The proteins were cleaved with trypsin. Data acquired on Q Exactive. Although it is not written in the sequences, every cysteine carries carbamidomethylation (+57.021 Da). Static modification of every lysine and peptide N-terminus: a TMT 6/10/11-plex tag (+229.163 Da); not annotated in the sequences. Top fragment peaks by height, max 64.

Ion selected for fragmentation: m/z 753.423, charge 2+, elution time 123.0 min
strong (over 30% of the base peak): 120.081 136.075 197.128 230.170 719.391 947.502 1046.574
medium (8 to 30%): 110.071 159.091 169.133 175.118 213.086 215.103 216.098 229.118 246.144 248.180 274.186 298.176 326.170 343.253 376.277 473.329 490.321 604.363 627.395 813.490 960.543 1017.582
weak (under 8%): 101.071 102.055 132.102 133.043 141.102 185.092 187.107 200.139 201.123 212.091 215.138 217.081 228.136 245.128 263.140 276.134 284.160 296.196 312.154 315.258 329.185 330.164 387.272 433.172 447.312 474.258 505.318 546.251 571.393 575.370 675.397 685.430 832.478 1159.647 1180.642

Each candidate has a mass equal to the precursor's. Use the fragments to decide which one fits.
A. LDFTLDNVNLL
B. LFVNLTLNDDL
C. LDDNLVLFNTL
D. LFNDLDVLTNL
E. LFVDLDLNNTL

Candidate D: LFNDLDVLTNL.

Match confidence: high
Fragment ions: 132.102 -> y1; 246.144 -> y2; 343.253 -> b1; 490.321 -> b2; 604.363 -> b3; 719.391 -> b4; 832.478 -> b5; 947.502 -> b6; 1046.574 -> b7; 1159.647 -> b8; 228.136 -> y2-H2O; 229.118 -> y2-NH3; 329.185 -> y3-H2O; 330.164 -> y3-NH3; 315.258 -> a1; 120.081 -> F immonium; 230.170 -> tag ion